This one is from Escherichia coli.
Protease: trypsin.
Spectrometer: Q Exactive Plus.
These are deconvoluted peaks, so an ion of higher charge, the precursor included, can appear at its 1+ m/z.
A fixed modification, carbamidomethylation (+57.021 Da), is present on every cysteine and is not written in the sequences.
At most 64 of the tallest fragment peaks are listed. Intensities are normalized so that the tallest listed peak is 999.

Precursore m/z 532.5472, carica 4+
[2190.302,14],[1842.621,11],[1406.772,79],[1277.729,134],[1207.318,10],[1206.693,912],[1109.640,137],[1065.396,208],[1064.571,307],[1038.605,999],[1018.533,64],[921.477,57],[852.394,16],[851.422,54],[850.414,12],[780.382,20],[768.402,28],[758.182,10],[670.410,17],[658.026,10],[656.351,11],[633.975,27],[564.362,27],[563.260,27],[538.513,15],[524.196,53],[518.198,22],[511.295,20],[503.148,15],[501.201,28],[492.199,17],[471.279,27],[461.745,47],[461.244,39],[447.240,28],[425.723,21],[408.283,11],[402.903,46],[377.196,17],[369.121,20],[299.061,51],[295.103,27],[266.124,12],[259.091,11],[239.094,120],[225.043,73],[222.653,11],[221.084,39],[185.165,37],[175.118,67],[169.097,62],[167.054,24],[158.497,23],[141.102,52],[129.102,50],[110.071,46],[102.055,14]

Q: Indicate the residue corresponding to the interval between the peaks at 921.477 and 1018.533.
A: A gap of 97.056 fits proline (P), residue mass 97.053.

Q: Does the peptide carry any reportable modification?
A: No modification to report.

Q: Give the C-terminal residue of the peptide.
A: Arginine [R].

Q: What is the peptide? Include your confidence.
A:
- HQKVVEEAPAPGITPELRR (very high)

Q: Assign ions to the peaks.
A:
102.055  immonium E
110.071  immonium H
141.102  internal AP-CO
169.097  internal AP
175.118  y1
222.653  y3^2
259.091  internal EE
266.124  b2
377.196  b3-NH3
402.903  y11^3
425.723  b7^2
461.244  b8^2
471.279  y8^2
511.295  y9-NH3^2
921.477  b8
1018.533  b9
1038.605  y9
1109.640  y10
1206.693  y11
1277.729  y12
1406.772  y13